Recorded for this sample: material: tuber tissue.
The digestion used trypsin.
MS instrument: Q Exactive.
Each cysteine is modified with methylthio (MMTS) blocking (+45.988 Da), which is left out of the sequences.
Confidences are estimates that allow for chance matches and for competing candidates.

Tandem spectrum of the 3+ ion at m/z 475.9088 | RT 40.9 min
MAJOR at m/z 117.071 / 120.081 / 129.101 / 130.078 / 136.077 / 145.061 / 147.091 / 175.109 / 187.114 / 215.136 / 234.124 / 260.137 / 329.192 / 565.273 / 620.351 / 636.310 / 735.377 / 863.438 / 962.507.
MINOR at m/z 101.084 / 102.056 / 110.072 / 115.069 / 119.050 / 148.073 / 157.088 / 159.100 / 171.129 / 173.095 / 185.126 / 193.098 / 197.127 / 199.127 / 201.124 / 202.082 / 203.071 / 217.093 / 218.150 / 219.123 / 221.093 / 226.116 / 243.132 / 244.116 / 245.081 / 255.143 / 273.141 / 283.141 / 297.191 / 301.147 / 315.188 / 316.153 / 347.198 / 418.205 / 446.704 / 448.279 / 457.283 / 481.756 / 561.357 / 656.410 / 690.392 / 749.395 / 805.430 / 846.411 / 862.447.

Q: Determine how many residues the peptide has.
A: 13 residues in total.

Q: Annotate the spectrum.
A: 136.077: immonium Y; 193.098: a(2); 202.082: int GGS; 221.093: b(2); 255.143: y(2)-NH3; 329.192: y(3); 457.283: y(4); 481.756: y(8)^2; 620.351: y(5); 735.377: y(6); 846.411: y(7)-NH3; 863.438: y(7); 962.507: y(8)

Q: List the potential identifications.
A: YGGSVVQDYKGPR (very high)

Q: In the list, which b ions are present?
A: b2.

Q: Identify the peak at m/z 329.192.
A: m/z 329.192 is assigned as y(3), that is, the last 3 residues (GPR), charge 1+.